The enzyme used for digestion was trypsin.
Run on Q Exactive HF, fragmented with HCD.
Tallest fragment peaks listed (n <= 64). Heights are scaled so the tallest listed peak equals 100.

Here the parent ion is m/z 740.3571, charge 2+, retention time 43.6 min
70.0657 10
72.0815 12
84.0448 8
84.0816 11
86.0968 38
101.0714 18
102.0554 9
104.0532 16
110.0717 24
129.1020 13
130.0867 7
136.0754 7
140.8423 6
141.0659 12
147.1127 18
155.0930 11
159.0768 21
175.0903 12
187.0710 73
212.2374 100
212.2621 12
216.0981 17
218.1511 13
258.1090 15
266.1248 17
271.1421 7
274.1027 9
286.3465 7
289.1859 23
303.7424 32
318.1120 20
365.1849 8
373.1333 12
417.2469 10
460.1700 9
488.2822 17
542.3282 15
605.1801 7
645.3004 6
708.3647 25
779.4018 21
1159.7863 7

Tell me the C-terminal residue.
K, that is, lysine.

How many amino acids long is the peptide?
Residue count: 15.

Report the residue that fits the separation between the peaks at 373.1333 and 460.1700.
Between the peaks lies a gap of 87.0367, matching serine (S), for which the residue mass is 87.0320.

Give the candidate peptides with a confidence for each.
GEADSQLAGYAQAAK (almost certain, 99%)

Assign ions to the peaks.
immonium E-H2O: 84.0448
immonium K-NH3: 84.0816
immonium L/I: 86.0968
immonium Q: 101.0714
immonium E: 102.0554
y1-H2O: 129.1020
y1-NH3: 130.0867
immonium Y: 136.0754
y1: 147.1127
a2: 159.0768
b2: 187.0710
SQ internal: 216.0981
y2: 218.1511
b3: 258.1090
AQA internal: 271.1421
ADS internal: 274.1027
y3: 289.1859
b4: 373.1333
y4: 417.2469
b5: 460.1700
y5: 488.2822
y7: 708.3647
y8: 779.4018

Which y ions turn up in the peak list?
y1, y2, y3, y4, y5, y7 and y8.

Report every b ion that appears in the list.
b2, b3, b4 and b5.

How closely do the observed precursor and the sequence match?
-0.3 ppm, based on a calculated m/z of 740.3573.

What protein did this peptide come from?
Exopolysaccharide export protein/domain GumC/Wzc1 (GumC) (R53137_KAKDMLNK_00104, A0ABN9YNG7), residues 5021 to 5035.